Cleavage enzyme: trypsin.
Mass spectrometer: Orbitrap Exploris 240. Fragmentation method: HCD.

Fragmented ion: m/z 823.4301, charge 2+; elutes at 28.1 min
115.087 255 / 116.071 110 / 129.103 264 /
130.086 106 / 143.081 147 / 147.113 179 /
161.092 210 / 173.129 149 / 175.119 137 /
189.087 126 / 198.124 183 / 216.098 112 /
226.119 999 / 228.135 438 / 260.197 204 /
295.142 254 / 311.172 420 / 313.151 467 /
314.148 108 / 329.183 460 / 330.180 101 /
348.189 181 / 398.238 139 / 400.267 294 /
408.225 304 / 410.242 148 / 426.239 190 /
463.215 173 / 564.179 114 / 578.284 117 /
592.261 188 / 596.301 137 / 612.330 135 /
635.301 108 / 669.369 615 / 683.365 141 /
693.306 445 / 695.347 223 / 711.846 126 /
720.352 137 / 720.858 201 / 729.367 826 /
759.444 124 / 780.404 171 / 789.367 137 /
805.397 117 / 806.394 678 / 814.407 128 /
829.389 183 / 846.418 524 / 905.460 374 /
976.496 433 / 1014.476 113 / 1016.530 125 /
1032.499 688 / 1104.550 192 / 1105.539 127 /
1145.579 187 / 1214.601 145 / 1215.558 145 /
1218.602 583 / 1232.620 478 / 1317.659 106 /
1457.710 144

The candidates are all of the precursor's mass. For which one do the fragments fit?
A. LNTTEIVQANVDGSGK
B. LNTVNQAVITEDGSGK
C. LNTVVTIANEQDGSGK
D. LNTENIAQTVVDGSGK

B
Counting the matched b and y ions gives 6 for A, 13 for B, 7 for C and 6 for D.

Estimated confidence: 99%
Assignments:
  129.103 y1-H2O
  130.086 y1-NH3
  147.113 y1
  228.135 b2
  311.172 b3-H2O
  314.148 internal-NQA
  329.183 b3
  330.180 y4-H2O
  348.189 y4
  410.242 b4-H2O
  463.215 y5
  592.261 y6
  693.306 y7
  789.367 y8-NH3
  806.394 y8
  905.460 y9
  976.496 y10
  1104.550 y11
  1218.602 y12
  1317.659 y13